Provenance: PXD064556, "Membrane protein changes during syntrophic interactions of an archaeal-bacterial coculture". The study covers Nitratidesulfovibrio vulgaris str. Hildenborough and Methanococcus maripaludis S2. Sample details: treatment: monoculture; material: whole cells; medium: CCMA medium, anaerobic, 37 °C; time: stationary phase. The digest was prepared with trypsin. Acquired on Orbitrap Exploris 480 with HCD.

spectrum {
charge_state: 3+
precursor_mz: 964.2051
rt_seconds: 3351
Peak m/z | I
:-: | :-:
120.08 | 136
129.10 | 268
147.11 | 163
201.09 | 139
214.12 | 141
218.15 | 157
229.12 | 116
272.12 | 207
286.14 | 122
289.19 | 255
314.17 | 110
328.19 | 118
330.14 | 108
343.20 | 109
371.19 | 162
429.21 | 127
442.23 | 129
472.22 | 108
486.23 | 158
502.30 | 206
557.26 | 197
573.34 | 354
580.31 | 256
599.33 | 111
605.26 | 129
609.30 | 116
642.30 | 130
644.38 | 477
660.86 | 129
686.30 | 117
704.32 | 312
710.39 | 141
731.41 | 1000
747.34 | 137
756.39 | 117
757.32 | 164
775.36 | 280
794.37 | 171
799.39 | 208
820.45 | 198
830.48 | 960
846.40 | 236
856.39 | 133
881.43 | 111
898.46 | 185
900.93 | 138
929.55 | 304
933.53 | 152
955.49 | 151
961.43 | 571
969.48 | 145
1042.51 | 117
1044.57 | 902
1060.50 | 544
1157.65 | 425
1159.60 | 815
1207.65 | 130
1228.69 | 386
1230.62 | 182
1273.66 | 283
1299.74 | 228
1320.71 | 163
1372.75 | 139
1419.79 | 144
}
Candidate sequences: {"EALTAISAAEHLLVVVNPEISSISDALK": "strong, 90%"}
Modified residues: none
Calculated mass: 2889.5699 Da
Share of listed intensity explained: 29%
Bonds covered: 11 of 27
Protein: Walker type ATPase (MMP0593, Q6LZN1)
Position in protein: 125-152
Residues the ladder does not order: E1-A2, T4-L12, P18-E19, S21-L27
Matched peaks:
147.11	y1
820.45	y8
933.53	y9
1159.60	y11
580.31	y11^2
1273.66	y12
1372.75	y13
201.09	b2
314.17	b3
1207.65	b12
1320.71	b13
660.86	b13^2
1419.79	b14
710.39	b14^2
129.10	y1-H2O
1044.57	y10-H2O
272.12	AAE internal
343.20	AISA internal